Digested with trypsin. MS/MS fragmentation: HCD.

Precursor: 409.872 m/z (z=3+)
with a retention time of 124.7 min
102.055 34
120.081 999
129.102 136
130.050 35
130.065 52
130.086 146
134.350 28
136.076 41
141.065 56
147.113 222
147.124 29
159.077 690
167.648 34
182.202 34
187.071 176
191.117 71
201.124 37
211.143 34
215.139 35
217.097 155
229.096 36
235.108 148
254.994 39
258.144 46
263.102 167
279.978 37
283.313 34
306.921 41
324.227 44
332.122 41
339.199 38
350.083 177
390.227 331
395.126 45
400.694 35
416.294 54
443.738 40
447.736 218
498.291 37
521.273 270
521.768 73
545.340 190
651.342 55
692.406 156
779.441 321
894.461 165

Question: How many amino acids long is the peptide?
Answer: It has 10 residues.

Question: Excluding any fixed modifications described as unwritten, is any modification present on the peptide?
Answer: No, none.

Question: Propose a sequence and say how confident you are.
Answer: DAFDSFERLK
Match confidence: almost certain
Alternative assignments: -

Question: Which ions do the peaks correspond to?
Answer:
147.113 → y1+
416.294 → y3+
545.340 → y4+
692.406 → y5+
779.441 → y6+
390.227 → y6++
894.461 → y7+
447.736 → y7++
521.273 → y8++
187.071 → b2+
129.102 → y1-H2O+
130.086 → y1-NH3+
159.077 → a2+
217.097 → int. SF-H2O
235.108 → int. SF
263.102 → int. FD
102.055 → imm E
120.081 → imm F

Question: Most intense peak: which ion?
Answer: Identity of m/z 120.081: imm F - the immonium ion of phenylalanine.

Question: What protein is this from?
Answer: Tetratricopeptide repeat protein 39C (TTC39C, Q8N584), residues 371 to 380.

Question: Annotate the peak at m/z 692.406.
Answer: That's y5+ at m/z 692.406, in other words the last 5 residues (FERLK), charge 1+.

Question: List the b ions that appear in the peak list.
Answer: b2.